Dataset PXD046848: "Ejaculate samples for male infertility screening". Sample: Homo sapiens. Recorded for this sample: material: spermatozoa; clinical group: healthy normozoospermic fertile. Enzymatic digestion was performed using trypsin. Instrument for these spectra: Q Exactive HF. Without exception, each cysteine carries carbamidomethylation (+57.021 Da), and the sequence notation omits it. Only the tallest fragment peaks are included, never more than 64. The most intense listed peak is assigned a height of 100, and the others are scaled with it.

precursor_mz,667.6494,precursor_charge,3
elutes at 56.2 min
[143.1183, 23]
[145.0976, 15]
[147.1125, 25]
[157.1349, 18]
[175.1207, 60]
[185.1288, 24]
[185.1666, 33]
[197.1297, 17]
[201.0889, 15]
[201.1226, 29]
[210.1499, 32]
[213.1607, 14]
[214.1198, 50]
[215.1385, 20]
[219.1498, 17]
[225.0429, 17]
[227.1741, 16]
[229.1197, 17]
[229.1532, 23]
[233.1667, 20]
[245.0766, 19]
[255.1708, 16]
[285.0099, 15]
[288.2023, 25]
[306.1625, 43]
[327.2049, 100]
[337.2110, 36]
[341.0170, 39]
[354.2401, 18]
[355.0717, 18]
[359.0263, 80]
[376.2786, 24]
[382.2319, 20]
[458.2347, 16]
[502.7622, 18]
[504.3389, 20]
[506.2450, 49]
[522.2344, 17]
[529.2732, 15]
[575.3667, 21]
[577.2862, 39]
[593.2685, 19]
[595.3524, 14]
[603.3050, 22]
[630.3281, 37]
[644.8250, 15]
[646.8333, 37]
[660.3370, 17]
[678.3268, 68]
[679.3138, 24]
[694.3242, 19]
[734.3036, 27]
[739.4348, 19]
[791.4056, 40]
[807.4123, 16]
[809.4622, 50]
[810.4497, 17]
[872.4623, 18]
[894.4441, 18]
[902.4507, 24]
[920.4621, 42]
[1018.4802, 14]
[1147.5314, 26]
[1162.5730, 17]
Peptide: IASEM(ox)AYEAVELTAAEMR - probable
Modified residues: oxidation on M5; Molecular formula: C84H137N21O31S2; Calculated mass: 1999.9231 Da; Mass error: +1.6 ppm; Bonds covered: 8 of 17; Protein match: A-kinase anchor protein 4 (AKAP4, Q5JQC9); Protein positions: 270-287; Stretches of unproven order: I1-A2, S3-V10, A15-E16
Peaks accounted for: 175.1207 y1; 306.1625 y2; 506.2450 y4; 577.2862 y5; 678.3268 y6; 791.4056 y7; 920.4621 y8; 185.1288 b2; 902.4507 y8-18; 157.1349 a2